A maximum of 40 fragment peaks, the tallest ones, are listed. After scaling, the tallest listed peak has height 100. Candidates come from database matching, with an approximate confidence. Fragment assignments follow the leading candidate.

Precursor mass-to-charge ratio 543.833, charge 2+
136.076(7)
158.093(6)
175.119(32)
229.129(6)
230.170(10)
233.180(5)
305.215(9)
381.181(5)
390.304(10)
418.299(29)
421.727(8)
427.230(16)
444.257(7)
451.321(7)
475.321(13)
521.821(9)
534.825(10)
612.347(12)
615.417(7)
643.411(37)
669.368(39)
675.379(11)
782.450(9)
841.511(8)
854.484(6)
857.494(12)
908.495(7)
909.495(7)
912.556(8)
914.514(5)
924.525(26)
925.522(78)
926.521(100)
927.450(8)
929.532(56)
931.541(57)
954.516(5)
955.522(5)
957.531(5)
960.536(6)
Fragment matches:
ion	m/z
y1 +R	175.119
y4 +PTA	444.257
y6 +PA	612.347
y7 +G	669.368
b1 +(+304.21)-L	418.299
b2 +G	475.321
b4 +PA	643.411
b6 +PT	841.511
b7 +A	912.556
y1-NH3	158.093
y2-NH3	229.129
y4-NH3	427.230
a1	390.304
a4	615.417
parent-H2O++	534.825
tag ion	305.215
Candidates:
  (+304.21)-LGPAPTAR, secure, 98%
Molecular formula: C42[13C]7H84N12[15N]2O13; Monoisotopic mass: 1085.6518 Da; Cleavages seen: 5 of 7; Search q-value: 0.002; Species: Mus musculus; Order not fixed by the main ion series: P3-A4, P5-T6

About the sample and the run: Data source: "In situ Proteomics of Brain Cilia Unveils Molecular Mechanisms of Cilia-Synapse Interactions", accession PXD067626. Biological source: Mus musculus. Conditions of this sample: extract: streptavidin-enriched biotinylated proteins; fraction: fraction 7. The digest was prepared with trypsin. Fragmentation method: HCD.